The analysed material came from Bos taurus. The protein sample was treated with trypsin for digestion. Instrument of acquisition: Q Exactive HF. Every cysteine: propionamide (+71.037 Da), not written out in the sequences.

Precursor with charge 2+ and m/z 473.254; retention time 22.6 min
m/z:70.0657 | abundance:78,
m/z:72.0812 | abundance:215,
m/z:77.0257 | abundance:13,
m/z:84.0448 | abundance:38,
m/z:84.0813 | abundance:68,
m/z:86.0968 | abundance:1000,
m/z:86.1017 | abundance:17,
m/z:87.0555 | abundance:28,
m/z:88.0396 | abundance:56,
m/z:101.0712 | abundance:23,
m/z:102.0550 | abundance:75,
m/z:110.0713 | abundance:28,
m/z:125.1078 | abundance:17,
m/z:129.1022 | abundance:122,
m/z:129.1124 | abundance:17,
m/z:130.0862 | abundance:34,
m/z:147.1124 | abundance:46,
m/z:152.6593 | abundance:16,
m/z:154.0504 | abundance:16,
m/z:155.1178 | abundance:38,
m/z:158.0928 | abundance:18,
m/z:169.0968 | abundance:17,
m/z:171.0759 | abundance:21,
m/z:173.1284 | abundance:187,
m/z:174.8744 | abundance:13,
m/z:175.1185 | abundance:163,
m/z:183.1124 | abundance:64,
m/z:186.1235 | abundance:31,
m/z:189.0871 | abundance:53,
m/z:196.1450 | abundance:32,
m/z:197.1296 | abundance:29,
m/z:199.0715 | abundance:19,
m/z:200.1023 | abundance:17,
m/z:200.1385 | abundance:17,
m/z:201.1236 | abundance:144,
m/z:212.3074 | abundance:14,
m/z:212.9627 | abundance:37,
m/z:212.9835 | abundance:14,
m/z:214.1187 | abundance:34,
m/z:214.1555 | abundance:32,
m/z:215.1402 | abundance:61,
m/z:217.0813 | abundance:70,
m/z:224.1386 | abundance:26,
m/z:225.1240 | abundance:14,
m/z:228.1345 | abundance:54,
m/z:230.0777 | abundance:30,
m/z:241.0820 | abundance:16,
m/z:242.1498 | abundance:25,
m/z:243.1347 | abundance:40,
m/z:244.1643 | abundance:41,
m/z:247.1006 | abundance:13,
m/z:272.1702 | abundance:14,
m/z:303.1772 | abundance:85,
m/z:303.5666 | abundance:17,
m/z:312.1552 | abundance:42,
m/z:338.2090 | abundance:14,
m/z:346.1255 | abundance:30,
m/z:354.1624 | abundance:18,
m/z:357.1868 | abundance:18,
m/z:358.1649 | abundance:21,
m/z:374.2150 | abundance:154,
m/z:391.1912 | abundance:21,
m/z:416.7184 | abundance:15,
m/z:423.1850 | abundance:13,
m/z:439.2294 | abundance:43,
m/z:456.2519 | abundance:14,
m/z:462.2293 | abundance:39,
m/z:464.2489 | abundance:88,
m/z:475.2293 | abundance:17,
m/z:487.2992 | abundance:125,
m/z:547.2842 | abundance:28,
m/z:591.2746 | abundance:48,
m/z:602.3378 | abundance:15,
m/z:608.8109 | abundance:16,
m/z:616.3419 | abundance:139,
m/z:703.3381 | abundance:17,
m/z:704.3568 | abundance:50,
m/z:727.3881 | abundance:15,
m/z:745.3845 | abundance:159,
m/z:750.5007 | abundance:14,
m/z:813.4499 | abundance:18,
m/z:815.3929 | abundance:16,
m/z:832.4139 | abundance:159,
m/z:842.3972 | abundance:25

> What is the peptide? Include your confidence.
#1 LSEELAQR, probability 99%

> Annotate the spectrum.
imm(E-H2O) at 84.0448, imm(L/I) at 86.0968, imm(Q) at 101.0712, imm(E) at 102.0550, imm(R) at 129.1124, y1-NH3 at 158.0928, a2 at 173.1284, y1 at 175.1185, b2-H2O at 183.1124, int. SE-CO at 189.0871, int. SE-H2O at 199.0715, int. AQ at 200.1023, b2 at 201.1236, int. EL-CO at 215.1402, int. SE at 217.0813, int. EL-H2O at 225.1240, int. EL at 243.1347, y2 at 303.1772, b3-H2O at 312.1552, int. SEE at 346.1255, y3-NH3 at 357.1868, y3 at 374.2150, precursor-H2O²⁺ at 464.2489, y4 at 487.2992, y5 at 616.3419, y6 at 745.3845, y7-NH3 at 815.3929, y7 at 832.4139

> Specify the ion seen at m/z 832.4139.
The peak at m/z 832.4139 is y7: the last 7 residues (SEELAQR), charge 1+.

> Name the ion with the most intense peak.
That's imm(L/I) at m/z 86.0968, in other words the immonium ion of leucine or isoleucine.

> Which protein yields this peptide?
CLRN3 protein (CLRN3, A6H7D9), residues 156 to 163.

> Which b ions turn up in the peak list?
b2.